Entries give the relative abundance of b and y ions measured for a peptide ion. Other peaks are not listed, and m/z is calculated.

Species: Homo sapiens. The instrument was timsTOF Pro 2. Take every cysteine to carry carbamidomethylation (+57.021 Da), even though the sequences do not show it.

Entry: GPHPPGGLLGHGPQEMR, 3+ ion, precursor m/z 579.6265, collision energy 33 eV
```
m/z 306.159; h 583; assignment y2
m/z 427.701; h 1000; assignment y7²⁺
m/z 435.202; h 440; assignment y3
m/z 626.317; h 383; assignment y12²⁺
m/z 660.313; h 428; assignment y5
m/z 674.843; h 617; assignment y13²⁺
m/z 717.335; h 360; assignment y6
m/z 723.370; h 777; assignment y14²⁺
m/z 883.478; h 423; assignment b10
m/z 911.415; h 434; assignment y8
m/z 1024.499; h 366; assignment y9
```

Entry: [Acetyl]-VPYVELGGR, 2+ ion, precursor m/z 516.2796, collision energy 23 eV
```
m/z 289.162; h 318; assignment y3
m/z 501.271; h 313; assignment b4
m/z 531.289; h 896; assignment y5
m/z 630.357; h 1000; assignment y6
m/z 743.397; h 279; assignment b6
m/z 857.440; h 369; assignment b8
m/z 890.473; h 363; assignment y8
```

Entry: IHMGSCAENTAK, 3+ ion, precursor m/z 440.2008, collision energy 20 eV
```
m/z 251.150; h 601; assignment b2
m/z 317.164; h 511; assignment y6²⁺
m/z 319.198; h 275; assignment y3
m/z 343.641; h 562; assignment b6²⁺
m/z 379.160; h 384; assignment b7²⁺
m/z 397.179; h 797; assignment y7²⁺
m/z 433.241; h 384; assignment y4
m/z 439.212; h 269; assignment b4
m/z 526.244; h 462; assignment b5
m/z 551.226; h 390; assignment b10²⁺
m/z 562.283; h 1000; assignment y5
m/z 603.255; h 610; assignment y11²⁺
m/z 633.320; h 873; assignment y6
m/z 686.275; h 365; assignment b6
m/z 757.312; h 341; assignment b7
m/z 793.351; h 387; assignment y7
m/z 886.355; h 245; assignment b8
m/z 937.404; h 272; assignment y9
```

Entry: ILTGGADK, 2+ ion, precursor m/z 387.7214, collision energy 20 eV
```
m/z 227.175; h 177; assignment b2
m/z 328.223; h 236; assignment b3
m/z 333.177; h 186; assignment y3
m/z 385.245; h 119; assignment b4
m/z 447.220; h 193; assignment y5
m/z 548.267; h 1000; assignment y6
m/z 661.352; h 685; assignment y7
```

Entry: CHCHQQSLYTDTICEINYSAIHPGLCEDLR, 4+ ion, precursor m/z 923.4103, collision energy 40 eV
```
m/z 288.203; h 352; assignment y2
m/z 346.655; h 66; assignment y5²⁺
m/z 426.155; h 312; assignment b6²⁺
m/z 469.671; h 558; assignment b7²⁺
m/z 526.213; h 508; assignment b8²⁺
m/z 595.186; h 292; assignment b4
m/z 607.745; h 292; assignment b9²⁺
m/z 658.269; h 1000; assignment b10²⁺
m/z 715.782; h 329; assignment b11²⁺
m/z 723.245; h 405; assignment b5
m/z 765.872; h 505; assignment y13²⁺
m/z 766.306; h 379; assignment b12²⁺
m/z 822.894; h 874; assignment y14²⁺
m/z 851.304; h 183; assignment b6
m/z 862.409; h 286; assignment y7
m/z 879.436; h 438; assignment y15²⁺
m/z 938.336; h 186; assignment b7
m/z 943.957; h 126; assignment y16²⁺
m/z 959.461; h 316; assignment y8
m/z 1023.927; h 306; assignment b16²⁺
m/z 1023.972; h 963; assignment y17²⁺
m/z 1051.420; h 282; assignment b8
m/z 1080.514; h 335; assignment y18²⁺
m/z 1096.520; h 262; assignment y9
m/z 1188.552; h 100; assignment y20²⁺
m/z 1239.075; h 282; assignment y21²⁺
m/z 1367.674; h 236; assignment y12
m/z 1644.689; h 272; assignment b13
```